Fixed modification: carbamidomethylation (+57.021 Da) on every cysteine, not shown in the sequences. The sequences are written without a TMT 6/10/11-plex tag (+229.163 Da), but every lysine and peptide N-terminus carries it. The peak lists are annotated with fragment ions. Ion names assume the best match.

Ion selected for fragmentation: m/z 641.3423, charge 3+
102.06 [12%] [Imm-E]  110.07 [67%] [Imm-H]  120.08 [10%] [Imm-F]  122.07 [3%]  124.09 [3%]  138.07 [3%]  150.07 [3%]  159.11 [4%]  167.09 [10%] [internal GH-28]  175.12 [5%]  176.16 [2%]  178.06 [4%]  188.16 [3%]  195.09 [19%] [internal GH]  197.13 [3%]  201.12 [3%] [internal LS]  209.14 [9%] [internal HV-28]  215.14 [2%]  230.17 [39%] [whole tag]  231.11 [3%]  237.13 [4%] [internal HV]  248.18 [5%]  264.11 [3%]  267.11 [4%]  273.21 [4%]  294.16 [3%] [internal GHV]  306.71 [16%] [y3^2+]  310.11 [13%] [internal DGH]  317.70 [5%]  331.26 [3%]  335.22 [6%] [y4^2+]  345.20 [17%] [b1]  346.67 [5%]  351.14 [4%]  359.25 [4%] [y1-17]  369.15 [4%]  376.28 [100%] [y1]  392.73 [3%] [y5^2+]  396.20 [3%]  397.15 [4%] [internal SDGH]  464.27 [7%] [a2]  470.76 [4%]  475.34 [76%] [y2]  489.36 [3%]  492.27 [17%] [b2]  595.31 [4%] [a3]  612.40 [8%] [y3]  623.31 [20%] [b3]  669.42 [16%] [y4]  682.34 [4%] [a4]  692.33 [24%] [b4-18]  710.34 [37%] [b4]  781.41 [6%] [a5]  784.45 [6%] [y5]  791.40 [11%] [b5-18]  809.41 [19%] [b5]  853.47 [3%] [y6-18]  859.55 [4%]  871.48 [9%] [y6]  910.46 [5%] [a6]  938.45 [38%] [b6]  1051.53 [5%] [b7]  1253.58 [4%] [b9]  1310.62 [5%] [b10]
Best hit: DFMSVELSDGHVK
Match confidence: 0.99
Modifications: only the fixed ones
Molecular formula: C79[13C]8H138N18[15N]2O26S
Calculated monoisotopic mass: 1921.0021 Da
Bonds covered: 12 of 12
Observed mass: 1921.005 Da
Order not fixed by the main ion series: none

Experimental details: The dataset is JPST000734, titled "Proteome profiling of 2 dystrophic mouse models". Sample source (organism): Mus musculus. Recorded for this sample: strain: C57BL/6 background; material: tibialis anterior muscle; health: mixed: healthy and Duchenne muscular dystrophy models; multiplexed genotypes: wild type, mdx, mdx52 (3 mice each); fraction: IEF fraction 45. Proteins were subjected to digestion with trypsin. MS instrument: Q Exactive | fragmentation: HCD.